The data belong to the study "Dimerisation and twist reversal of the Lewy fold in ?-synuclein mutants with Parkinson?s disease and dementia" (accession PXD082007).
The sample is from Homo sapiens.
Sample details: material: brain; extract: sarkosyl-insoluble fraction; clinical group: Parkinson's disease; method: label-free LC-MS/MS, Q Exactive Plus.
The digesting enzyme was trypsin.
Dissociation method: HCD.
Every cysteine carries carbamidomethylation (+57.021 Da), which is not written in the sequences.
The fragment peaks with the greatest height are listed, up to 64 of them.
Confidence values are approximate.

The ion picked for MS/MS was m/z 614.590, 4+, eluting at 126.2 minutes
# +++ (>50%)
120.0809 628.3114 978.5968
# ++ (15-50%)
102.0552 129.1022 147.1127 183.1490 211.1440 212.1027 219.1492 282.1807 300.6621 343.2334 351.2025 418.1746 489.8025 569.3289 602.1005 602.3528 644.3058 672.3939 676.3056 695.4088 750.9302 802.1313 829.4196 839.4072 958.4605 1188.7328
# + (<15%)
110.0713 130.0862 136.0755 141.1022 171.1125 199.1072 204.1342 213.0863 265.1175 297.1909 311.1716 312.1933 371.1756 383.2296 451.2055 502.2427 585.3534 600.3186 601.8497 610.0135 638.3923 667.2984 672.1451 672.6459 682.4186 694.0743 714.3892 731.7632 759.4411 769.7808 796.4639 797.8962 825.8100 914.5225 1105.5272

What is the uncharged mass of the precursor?
Applying (m/z − 1.00728) × 4 yields 2454.331 Da.

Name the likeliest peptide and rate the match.
KECPIPNVQNSPIPAKLPEPVK
Certainty: 0.99

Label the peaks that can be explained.
- y1, 147.1127
- y3, 343.2334
- y5, 569.3289
- y6, 682.4186
- y9, 978.5968
- y9^2, 489.8025
- y11, 1188.7328
- y12^2, 638.3923
- y13^2, 695.4088
- y14^2, 759.4411
- y17^2, 914.5225
- y17^3, 610.0135
- b3, 418.1746
- b5, 628.3114
- b7, 839.4072
- y1-H2O, 129.1022
- y1-NH3, 130.0862
- y14-NH3^2, 750.9302
- a5, 600.3186
- int. IPA, 282.1807
- int. PAK, 297.1909
- int. PNV, 311.1716
- int. CPI, 371.1756
- imm(E), 102.0552

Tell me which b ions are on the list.
b3, b5 and b7.

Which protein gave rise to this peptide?
AP2-associated protein kinase 1 (AAK1, Q2M2I8), residues 317 to 338.